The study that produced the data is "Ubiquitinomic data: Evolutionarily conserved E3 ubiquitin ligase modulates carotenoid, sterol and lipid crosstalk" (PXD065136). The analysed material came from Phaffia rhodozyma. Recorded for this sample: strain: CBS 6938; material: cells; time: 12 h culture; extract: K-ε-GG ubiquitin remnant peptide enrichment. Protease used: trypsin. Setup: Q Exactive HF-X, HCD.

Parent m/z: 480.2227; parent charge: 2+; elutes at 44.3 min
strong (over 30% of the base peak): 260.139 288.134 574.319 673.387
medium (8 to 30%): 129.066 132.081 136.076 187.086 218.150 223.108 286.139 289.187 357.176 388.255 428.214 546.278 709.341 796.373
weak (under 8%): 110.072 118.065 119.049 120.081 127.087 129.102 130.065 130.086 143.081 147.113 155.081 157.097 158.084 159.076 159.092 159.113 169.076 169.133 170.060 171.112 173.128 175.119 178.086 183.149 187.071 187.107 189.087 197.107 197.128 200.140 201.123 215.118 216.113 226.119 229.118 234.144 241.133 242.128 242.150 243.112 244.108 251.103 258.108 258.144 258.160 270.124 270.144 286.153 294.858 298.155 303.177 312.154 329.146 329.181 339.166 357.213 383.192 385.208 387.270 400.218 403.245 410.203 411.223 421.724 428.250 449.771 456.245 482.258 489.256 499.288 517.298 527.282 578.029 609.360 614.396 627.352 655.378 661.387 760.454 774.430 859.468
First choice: YSYGWQR, probability 90%
PTMs: none
Formula: C45H58N12O12
Mass error: +1.2 ppm
Share of listed intensity explained: 12%
Cleavages seen: 6 of 6
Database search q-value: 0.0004
Protein's organism: Phaffia rhodozyma
Labelled peaks:
immonium Y	136.076
immonium W	159.092
y1	175.119
a2	223.108
b2	251.103
y2-NH3	286.153
y2	303.177
y3	489.256
y4	546.278
y5	709.341
y6	796.373
Probable second peptide in the scan: TWVGEVAAK (2+), giving y1 147.113, y2 218.150, b2 288.134, y3 289.187, y4 388.255, y5 517.298, y6 574.319, y7 673.387, y8 859.468